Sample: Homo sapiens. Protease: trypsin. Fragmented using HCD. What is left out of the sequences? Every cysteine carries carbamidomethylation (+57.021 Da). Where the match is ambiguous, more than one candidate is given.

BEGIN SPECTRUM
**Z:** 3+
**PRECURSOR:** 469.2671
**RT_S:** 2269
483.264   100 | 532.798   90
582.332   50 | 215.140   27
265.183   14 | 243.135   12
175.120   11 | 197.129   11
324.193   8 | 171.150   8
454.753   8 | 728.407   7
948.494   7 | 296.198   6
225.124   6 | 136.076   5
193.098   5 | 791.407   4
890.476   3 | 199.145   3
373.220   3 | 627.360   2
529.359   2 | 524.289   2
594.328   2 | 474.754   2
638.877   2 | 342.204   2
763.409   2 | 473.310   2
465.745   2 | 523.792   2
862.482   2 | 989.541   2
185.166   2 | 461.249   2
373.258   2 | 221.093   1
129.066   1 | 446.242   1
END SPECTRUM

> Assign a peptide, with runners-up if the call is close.
1. ELVVGYTDRVVR | secure

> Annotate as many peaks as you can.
{"imm(Y)": 136.076, "internal VV-28": 171.150, "y1": 175.120, "internal GY-28": 193.098, "internal VV": 199.145, "a2": 215.140, "internal GY": 221.093, "b2-18": 225.124, "b2": 243.135, "y4^2+": 265.183, "b3-18": 324.193, "b3": 342.204, "y6^2+": 373.220, "y3": 373.258, "y7-17^2+": 446.242, "y7^2+": 454.753, "y8-17^2+": 474.754, "y8^2+": 483.264, "y9-18^2+": 523.792, "y9-17^2+": 524.289, "y4": 529.359, "y9^2+": 532.798, "y10^2+": 582.332, "y5-17": 627.360, "y11^2+": 638.877, "y6-17": 728.407, "y8-17": 948.494}

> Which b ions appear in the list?
b2 and b3.

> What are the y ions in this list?
y1, y3, y4, y6, y7, y8, y9, y10 and y11.

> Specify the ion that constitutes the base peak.
mz=483.264; ion=y8^2+; description=the last 8 residues (GYTDRVVR), charge 2+